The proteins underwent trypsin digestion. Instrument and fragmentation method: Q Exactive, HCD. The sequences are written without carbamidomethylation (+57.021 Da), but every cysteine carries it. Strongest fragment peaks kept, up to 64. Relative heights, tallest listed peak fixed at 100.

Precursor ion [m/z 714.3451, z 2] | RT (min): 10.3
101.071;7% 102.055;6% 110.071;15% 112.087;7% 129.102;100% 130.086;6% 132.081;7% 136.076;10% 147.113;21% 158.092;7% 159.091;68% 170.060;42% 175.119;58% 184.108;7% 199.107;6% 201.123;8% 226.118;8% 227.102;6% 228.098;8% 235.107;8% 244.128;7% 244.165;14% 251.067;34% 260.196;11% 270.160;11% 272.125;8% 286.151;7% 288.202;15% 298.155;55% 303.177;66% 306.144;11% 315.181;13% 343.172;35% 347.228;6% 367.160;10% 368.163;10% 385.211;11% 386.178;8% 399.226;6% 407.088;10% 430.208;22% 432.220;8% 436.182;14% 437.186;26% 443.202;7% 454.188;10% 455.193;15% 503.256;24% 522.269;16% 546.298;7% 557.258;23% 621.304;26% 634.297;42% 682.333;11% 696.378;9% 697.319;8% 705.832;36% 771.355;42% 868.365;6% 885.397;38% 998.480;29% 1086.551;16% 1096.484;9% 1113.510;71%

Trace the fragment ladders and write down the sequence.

The 2+ precursor at m/z 714.3451 corresponds to a neutral mass of 1426.676 Da.

y series, C-terminal end first, starting from the mass of water plus a proton (19.018):
y1 175.119: +156.101 = R
y2 303.177: +128.058 = Q
y3 432.220: +129.043 = E
y4 503.256: +71.036 = A
y5 634.297: +131.041 = M
y6 771.355: +137.058 = H
y7 885.397: +114.042 = N
y8 998.480: +113.083 = L/I
y9 1113.510: +115.030 = D
End of the y ladder to MH+: 314.17 = a mass that would fit K + W

b series, N-terminal residue first, counted from a proton (1.007):
b2 315.181: +314.174 = a mass that would fit K + W
b3 430.208: +115.027 = D

Combined: {314.174}DLNHMAEQR. These steps give only the mass of each gap. I and L are not distinguished.

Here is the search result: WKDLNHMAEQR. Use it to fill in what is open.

Gap 314.174 -> WK (314.174)
Whole peptide: calculated 1426.678 Da, measured 1426.676.

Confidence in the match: 0.99
Annotated peaks:
101.07  Imm-Q
102.06  Imm-E
110.07  Imm-H
112.09  Imm-R-NH3
158.09  y1-NH3
159.09  Imm-W
175.12  y1
244.13  internal KD
286.15  y2-NH3
298.16  b2-NH3
303.18  y2
315.18  b2
386.18  y6^2
430.21  b3
432.22  y3
443.20  y7^2
454.19  internal NHMA
503.26  y4
557.26  y9^2
621.30  y10^2
634.30  y5
705.83  prec-NH3^2
771.36  y6
868.37  y7-NH3
885.40  y7
998.48  y8
1096.48  y9-NH3
1113.51  y9